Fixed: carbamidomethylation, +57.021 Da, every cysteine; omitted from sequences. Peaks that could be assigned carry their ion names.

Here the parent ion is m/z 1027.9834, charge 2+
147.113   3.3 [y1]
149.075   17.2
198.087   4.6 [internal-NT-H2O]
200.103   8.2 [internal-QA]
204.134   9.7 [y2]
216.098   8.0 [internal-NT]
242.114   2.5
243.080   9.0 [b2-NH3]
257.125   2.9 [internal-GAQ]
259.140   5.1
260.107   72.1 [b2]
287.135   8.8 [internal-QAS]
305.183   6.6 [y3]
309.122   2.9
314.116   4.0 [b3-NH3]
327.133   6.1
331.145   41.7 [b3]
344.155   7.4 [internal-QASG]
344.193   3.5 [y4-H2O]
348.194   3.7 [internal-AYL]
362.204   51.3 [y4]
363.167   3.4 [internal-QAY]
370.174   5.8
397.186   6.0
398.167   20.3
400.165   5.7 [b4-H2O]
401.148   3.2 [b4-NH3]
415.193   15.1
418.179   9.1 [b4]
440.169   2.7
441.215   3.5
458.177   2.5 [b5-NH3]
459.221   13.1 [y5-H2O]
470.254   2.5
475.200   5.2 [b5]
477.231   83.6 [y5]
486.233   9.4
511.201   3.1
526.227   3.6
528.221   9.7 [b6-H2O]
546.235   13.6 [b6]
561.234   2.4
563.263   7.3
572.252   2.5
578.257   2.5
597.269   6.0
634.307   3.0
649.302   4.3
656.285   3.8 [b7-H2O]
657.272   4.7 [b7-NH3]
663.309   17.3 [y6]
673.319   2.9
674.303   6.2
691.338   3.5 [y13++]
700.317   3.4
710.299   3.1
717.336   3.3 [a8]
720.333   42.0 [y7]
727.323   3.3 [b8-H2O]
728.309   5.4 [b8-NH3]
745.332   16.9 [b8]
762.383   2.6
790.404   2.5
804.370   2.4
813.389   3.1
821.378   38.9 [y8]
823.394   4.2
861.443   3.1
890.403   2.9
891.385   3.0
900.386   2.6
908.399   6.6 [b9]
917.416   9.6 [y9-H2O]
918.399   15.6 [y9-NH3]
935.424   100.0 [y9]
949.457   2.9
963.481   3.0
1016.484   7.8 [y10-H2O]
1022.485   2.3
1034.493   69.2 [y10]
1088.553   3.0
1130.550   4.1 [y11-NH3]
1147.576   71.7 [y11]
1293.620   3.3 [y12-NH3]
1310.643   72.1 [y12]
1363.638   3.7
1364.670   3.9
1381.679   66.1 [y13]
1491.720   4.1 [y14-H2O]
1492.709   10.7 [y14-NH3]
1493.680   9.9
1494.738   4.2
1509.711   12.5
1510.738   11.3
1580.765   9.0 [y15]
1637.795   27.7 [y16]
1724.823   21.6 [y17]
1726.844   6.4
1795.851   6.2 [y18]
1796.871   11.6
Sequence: MQASGAQAYLVNTGWN[Deamidated]GTGK [0.99]
PTMs: deamidation on N16 | Calculated mass: 2053.9527 Da | Explained intensity: 81% | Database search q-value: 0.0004 | Precursor neutral mass: 2053.952 Da | Residues whose order the peaks leave open: M1-Q2

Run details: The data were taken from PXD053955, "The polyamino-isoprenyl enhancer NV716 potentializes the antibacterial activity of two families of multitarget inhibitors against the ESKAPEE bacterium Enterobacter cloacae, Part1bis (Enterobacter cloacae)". Origin (species): Enterobacter cloacae. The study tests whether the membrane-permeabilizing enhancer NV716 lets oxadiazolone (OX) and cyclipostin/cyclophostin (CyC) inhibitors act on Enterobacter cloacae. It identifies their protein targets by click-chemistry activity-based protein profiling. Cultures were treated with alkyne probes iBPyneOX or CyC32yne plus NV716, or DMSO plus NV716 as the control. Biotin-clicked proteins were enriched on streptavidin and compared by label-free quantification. Conditions of this sample: strain: ATCC 23355; material: cell lysate; extract: streptavidin enrichment of click-labelled proteins. Peptides were generated by digestion with trypsin. Recorded on Q Exactive Plus. Where isotope peaks gave a fragment's charge, it was converted to its singly charged m/z.